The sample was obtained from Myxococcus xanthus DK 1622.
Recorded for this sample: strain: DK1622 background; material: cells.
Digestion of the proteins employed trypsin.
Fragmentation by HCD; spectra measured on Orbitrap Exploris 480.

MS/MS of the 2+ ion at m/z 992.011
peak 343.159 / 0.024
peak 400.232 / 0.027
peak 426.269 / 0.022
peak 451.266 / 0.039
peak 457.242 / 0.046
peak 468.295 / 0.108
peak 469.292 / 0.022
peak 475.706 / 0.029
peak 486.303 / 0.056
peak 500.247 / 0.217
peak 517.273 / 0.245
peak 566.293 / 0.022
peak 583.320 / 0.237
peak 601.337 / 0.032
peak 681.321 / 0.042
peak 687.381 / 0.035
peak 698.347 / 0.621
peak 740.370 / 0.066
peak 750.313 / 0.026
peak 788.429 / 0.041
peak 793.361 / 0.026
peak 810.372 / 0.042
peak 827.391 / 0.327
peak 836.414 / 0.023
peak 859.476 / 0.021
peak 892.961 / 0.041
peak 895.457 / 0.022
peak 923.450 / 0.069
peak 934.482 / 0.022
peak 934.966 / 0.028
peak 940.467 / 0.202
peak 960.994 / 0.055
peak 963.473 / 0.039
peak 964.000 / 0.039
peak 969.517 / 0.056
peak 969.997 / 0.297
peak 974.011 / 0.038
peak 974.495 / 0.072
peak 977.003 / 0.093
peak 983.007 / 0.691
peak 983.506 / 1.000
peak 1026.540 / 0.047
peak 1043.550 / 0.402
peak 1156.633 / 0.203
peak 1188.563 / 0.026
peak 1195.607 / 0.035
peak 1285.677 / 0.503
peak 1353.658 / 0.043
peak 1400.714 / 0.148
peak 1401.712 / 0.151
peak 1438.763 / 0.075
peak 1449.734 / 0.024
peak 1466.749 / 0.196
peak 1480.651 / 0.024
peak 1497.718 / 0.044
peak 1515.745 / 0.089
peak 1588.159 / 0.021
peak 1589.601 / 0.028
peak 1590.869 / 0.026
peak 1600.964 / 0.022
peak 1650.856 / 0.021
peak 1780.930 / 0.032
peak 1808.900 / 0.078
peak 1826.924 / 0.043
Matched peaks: 983.51 (p-NH3++), 983.01 (p-H2O++), 698.35 (b6+), 1285.68 (y13+), 1043.55 (y11+), 827.39 (b7+), 517.27 (y5+), 583.32 (b5+), 500.25 (y5-NH3+), 1156.63 (y12+), 940.47 (b8+), 1466.75 (b14+), 1401.71 (y14+ 13C), 1400.71 (y14+), 468.30 (b4+), 1515.75 (y15+), 1808.90 (b18+), 1438.76 (a14+), 923.45 (b8-NH3+), 1497.72 (y15-H2O+), 1353.66 (b13+), 681.32 (b6-NH3+), 810.37 (b7-NH3+), 788.43 (y8+), 892.96 (y17++), 451.27 (b4-NH3+), 1195.61 (b11+), 687.38 (y7+), 934.97 (y18-NH3++), 343.16 (int PSSA), 1449.73 (b14-NH3+), 836.41 (y16++), 934.48 (y18-H2O++), 566.29 (b5-NH3+), 859.48 (y9+), 1650.86 (b16+)
Best match: PTIRDDEIPSATGIPSSAR 99%
Chemical formula: C83H139N25O31
Theoretical neutral mass: 1982.0069 Da
Share of listed intensity explained: 82%
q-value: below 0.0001